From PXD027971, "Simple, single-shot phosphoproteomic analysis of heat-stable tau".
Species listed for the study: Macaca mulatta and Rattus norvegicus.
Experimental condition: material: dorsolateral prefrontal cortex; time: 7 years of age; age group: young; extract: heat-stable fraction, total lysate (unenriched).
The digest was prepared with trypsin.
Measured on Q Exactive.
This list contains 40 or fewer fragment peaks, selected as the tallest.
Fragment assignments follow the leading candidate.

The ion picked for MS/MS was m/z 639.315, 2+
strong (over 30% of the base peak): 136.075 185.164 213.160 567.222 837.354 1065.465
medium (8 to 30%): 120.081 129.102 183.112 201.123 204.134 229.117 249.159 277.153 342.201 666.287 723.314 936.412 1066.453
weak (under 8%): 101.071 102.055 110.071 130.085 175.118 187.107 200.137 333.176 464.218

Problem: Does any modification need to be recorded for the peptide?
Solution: Modifications to report: none.

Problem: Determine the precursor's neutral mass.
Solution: It is 1276.615 Da, since (m/z − 1.00728) × 2 gives that value.

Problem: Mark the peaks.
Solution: immonium E 102.055; y1-H2O 129.102; y1-NH3 130.085; a2 185.164; y2-NH3 187.107; internal VE-CO 201.123; y2 204.134; b2 213.160; internal VE 229.117; y3 333.176; b3 342.201; y4 464.218; y5 567.222; y6 666.287; y7 723.314; y8 837.354; y9 936.412; y10 1065.465

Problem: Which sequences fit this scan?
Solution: {"IVEVNGVCMEGK": "confident, 99%"}

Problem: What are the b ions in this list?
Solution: b2 and b3.

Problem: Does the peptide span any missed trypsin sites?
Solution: No, none.

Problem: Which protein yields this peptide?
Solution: Na(+)/H(+) exchange regulatory cofactor NHE-RF1 (Nherf1, Q9JJ19, Rattus norvegicus), residues 196 to 207; it is shared, with other genes numbering 2.